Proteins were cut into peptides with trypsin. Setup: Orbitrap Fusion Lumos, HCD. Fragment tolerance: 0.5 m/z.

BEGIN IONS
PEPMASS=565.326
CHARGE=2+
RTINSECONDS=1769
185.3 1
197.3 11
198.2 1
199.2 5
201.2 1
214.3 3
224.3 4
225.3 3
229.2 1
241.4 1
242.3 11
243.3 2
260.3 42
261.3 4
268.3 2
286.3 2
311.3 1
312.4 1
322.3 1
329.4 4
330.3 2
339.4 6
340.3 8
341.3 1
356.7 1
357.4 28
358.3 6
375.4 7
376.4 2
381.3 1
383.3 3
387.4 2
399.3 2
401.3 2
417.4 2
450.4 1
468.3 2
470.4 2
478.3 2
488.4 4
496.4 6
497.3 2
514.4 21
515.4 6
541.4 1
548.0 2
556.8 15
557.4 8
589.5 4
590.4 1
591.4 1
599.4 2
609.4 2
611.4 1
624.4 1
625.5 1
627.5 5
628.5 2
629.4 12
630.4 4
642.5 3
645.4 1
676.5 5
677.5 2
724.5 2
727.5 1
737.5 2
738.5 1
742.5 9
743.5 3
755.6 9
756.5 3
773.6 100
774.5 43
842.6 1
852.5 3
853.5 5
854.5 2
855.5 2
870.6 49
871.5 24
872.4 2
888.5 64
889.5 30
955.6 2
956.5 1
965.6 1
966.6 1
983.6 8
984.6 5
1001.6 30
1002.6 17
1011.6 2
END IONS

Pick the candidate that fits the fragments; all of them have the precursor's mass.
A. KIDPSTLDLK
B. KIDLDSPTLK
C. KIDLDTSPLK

Chosen: A (KIDPSTLDLK). Totals of matched b and y ions: 16 for A, 11 for B and 11 for C.

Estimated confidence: 0.99
Interpreted peaks: a2 214.3, b2-H2O 224.3, b2 242.3, y2 260.3, a3 329.4, b3-H2O 339.4, b3-NH3 340.3, b3 357.4, y3 375.4, y3 isotope 376.4, y7^2 387.4, y4 488.4, y5 589.5, y5 isotope 590.4, b6 642.5, y6 676.5, y6 isotope 677.5, b7 755.6, y7 773.6, y7 isotope 774.5, b8-H2O 852.5, b8-NH3 853.5, b8-NH3 isotope 854.5, b8 870.6, b8 isotope 871.5, y8 888.5, y8 isotope 889.5, y9 1001.6, y9 isotope 1002.6